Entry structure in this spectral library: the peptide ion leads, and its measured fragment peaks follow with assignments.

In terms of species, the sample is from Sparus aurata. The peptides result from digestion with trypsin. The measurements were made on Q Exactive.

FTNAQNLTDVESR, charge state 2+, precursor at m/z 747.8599
110.071 21
120.080 100 imm. F
129.065 10
129.102 58
130.086 22
133.043 14
136.075 25
147.112 33
158.092 14 y1-17
171.112 10
175.118 34 y1
176.106 21
183.112 10
183.148 10
185.091 10
186.087 16 internal NA
197.127 9
198.086 12 internal TN-18
200.102 9 internal AQ
200.138 11
201.086 11
201.122 19
211.143 10
216.097 20 internal TN
221.127 30 a2
231.112 18 b2-18
244.164 13
249.122 21 b2
262.150 40 y2
271.102 10
276.154 9
282.895 9
287.133 11 internal TNA
288.201 10
314.145 15 internal NAQ
345.155 25 b3-18
363.164 18 b3
373.148 10
389.181 10
391.191 18 y3
434.203 22 b4
450.269 9
488.250 10
490.261 30 y4
501.263 13
539.266 13
605.287 22 y5
632.349 26
634.352 26
683.310 13
706.333 73 y6
785.840 10
819.416 33 y7
916.434 12 y8-17
933.458 83 y8
973.496 10
1013.525 10
1044.486 15 y9-17
1048.533 10
1061.519 41 y9
1132.555 25 y10
1246.601 19 y11
1247.586 13
1358.600 10
Est. probability: 0.99

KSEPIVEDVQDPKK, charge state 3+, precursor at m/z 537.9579
115.050 11
129.102 50 y1-18
130.086 11 y1-17
136.075 10
143.118 9
147.112 16 y1
157.133 46
171.149 24
175.118 18
183.112 12
183.149 11
185.128 31
187.071 7
187.107 16
187.143 8
199.071 7
199.144 9
201.123 11
211.143 8
217.081 9
226.154 28
227.066 7
228.133 11
229.118 9
230.112 6
242.149 7
244.092 14
245.076 8
258.108 6
267.115 9
299.062 13
300.061 12
301.058 7
318.176 8
343.197 6
345.177 7 b3
372.260 58 y3
442.228 11 b4
487.288 12 y4
489.278 18
555.313 43 b5
598.318 11 y5-17
615.345 14 y5
618.318 16
634.284 19
649.331 13
654.381 15 b6
683.817 8
689.355 6
705.351 52
714.412 8 y6
747.338 10
761.374 7
780.317 6
829.440 22 y7
834.394 9
860.420 7
861.419 7
878.437 18
891.413 100
898.448 15 b8
958.483 18 y8
962.451 50
1058.550 6
Est. probability: 0.99

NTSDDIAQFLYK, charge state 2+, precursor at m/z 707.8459
115.271 37
120.080 64 imm. F
129.102 71 y1-18
143.081 94
144.323 58
147.112 49 y1
147.384 36
171.076 47
187.144 53
188.102 40 a2
216.097 81 b2
238.081 42
238.758 35
247.461 37
268.296 42
271.354 34
310.174 77 y2
441.996 59
547.140 39
570.324 46 y4
698.383 50 y5
769.420 100 y6
785.765 46
1119.594 41
1184.124 39
1278.563 43
Est. probability: 0.99